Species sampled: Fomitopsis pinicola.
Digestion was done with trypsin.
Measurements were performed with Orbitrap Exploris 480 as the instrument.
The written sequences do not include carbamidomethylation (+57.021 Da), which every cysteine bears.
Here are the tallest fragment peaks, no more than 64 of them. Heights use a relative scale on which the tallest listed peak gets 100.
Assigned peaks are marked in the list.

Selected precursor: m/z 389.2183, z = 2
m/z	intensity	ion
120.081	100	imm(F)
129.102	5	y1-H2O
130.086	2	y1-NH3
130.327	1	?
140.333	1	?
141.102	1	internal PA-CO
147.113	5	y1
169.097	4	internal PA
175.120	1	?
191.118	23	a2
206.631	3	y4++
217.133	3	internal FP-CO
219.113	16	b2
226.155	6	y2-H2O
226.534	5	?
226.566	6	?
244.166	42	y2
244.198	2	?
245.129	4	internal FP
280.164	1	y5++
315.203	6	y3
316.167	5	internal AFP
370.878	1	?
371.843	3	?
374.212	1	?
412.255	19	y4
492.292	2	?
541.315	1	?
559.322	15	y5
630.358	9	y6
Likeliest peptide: FAFPAPK
Chance of being right: 0.99
Modifications: none
Calculated mass: 776.4221 Da
Explained intensity: 92%
Bonds covered: 6 of 6
Observed mass: 776.422 Da
Order not shown by the fragments: none